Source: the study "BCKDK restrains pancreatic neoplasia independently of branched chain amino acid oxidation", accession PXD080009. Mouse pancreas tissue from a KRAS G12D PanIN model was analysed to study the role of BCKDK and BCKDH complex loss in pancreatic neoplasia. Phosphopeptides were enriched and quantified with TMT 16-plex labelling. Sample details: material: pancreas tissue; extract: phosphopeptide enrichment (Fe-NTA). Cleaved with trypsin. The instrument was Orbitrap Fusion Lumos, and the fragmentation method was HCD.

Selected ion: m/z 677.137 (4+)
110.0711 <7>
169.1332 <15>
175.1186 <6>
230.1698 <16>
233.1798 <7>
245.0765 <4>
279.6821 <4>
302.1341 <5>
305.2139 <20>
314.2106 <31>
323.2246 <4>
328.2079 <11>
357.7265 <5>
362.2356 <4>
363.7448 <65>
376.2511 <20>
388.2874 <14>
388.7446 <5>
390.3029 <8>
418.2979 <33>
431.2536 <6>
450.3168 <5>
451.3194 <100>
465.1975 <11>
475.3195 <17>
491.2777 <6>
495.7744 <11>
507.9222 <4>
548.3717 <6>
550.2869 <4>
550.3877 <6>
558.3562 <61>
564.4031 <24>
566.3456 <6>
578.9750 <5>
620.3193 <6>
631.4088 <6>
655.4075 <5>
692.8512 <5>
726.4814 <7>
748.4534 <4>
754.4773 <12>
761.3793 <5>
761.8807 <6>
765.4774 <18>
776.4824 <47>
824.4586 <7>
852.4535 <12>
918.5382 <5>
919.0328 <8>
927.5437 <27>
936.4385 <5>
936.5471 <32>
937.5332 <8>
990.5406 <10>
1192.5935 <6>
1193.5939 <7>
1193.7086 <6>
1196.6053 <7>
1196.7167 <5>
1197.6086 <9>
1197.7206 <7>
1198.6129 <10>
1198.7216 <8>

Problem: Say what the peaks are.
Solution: y1+ +K(+304.21) at 451.3194, y2+ +L at 564.4031, y4+ +SN at 765.4774, y11++ at 927.5437, b1+ +(+304.21)-A at 376.2511, b2+ +V at 475.3195, b5+ +T(+79.97)PV at 852.4535, y4-NH3+ at 748.4534, y11-H2O++ at 918.5382, y11-NH3++ at 919.0328, b3-H3PO4+ at 558.3562, b4-H3PO4+ at 655.4075, b5-H3PO4+ at 754.4773, a5+ at 824.4586, int PTK(+304.21) at 631.4088, int PTK(+304.21)TEE at 990.5406, cleaved tag at 305.2139

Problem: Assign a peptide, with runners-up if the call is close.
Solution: (+304.21)-AVT(+79.97)PVPTK(+304.21)TEEVSNLK(+304.21)
How sure: 99%

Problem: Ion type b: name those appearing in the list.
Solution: b1, b2 and b5.

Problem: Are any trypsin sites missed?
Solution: Total missed: 1 (after K8).